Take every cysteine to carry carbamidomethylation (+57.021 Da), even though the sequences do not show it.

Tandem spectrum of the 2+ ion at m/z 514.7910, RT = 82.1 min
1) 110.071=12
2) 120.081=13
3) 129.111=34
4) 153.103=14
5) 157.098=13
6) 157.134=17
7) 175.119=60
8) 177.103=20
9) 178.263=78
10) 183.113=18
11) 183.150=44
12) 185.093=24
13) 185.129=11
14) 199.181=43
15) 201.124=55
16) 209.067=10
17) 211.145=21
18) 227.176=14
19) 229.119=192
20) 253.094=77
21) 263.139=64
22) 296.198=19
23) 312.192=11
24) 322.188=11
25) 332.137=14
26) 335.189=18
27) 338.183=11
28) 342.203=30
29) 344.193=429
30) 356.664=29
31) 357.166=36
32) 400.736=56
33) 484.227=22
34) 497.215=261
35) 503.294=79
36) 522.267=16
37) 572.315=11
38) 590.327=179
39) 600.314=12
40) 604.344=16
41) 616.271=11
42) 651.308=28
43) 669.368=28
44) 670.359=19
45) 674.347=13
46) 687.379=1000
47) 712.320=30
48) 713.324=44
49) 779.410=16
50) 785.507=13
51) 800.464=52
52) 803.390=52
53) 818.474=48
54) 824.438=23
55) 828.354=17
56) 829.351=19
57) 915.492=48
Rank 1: LDIPSGTAVR, probability 0.99
Modifications: none; Precursor mass error: +1.2 ppm; Intensity explained: 66%; Bond coverage: 6 of 9; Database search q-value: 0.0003; From protein: Urease subunit beta (ureB, Q2K514); Protein's organism: Rhizobium etli
Peak annotations: 157.098 internal PS-28; 175.119 y1; 183.150 internal IP-28; 185.093 internal PS; 201.124 a2; 211.145 internal IP; 229.119 b2; 335.189 y7-18^2; 342.203 b3; 344.193 y7^2; 400.736 y8^2; 503.294 y5; 572.315 y6-18; 590.327 y6; 669.368 y7-18; 670.359 y7-17; 687.379 y7; 800.464 y8; 915.492 y9

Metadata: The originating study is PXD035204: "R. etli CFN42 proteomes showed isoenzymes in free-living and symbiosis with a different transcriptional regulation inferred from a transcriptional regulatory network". The sample under study is from Rhizobium etli CFN 42. Cleaved with trypsin. Fragmentation by HCD; spectra measured on LTQ.